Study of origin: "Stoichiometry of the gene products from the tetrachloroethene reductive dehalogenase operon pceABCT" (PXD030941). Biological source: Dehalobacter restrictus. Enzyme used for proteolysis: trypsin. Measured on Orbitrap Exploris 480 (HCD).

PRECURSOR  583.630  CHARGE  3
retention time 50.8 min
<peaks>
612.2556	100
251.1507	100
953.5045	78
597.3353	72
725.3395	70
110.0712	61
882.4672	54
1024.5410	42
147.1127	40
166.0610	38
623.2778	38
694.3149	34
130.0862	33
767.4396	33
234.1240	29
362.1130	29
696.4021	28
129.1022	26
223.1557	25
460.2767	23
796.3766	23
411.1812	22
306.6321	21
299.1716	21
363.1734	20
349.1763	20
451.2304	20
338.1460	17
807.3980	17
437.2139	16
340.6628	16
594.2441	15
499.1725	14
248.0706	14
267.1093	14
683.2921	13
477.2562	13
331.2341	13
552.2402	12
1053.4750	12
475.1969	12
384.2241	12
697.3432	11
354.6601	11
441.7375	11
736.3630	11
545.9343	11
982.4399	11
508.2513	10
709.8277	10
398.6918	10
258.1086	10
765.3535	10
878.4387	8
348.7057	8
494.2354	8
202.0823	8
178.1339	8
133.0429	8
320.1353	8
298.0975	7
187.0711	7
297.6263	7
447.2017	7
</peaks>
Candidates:
1. LHC[Carbamidomethyl]SNLAADAVHEAIK: 0.99
Mods: carbamidomethylation on C3
Molecular formula: C74H121N23O24S
Theoretical neutral mass: 1747.8676 Da
Cleavages seen: 13 of 15
Protein match: Fe-S cluster assembly scaffold protein NifU (nifU, A0A857DHR8)
Measured neutral mass: 1747.868 Da
Residues the ladder does not order: S4-N5, A14-I15
Fragment ions: imm(H) (110.0712) | y1-H2O (129.1022) | y1-NH3 (130.0862) | imm(C(cam)) (133.0429) | y1 (147.1127) | int. AD (187.0711) | int. SN (202.0823) | a2 (223.1557) | int. C[Carbamidomethyl]S (248.0706) | b2 (251.1507) | int. AAD (258.1086) | int. HE (267.1093) | b5-H2O++ (297.6263) | int. HC[Carbamidomethyl] (298.0975) | y5++ (299.1716) | b5++ (306.6321) | int. HEA-H2O (320.1353) | y3 (331.2341) | int. HEA (338.1460) | y6++ (348.7057) | b6-NH3++ (354.6601) | int. C[Carbamidomethyl]SN (362.1130) | b6++ (363.1734) | y7++ (384.2241) | b7++ (398.6918) | b3 (411.1812) | int. AVHE (437.2139) | y8++ (441.7375) | int. HEAI (451.2304) | y4 (460.2767) | int. C[Carbamidomethyl]SNL (475.1969) | y9++ (477.2562) | int. HC[Carbamidomethyl]SN (499.1725) | y15+++ (545.9343) | b5-H2O (594.2441) | y5 (597.3353) | b5 (612.2556) | y6 (696.4021) | a6 (697.3432) | b13++ (709.8277) | b6 (725.3395) | y7 (767.4396) | b7 (796.3766) | y8 (882.4672) | y9 (953.5045) | b9 (982.4399) | y10 (1024.5410) | b10 (1053.4750)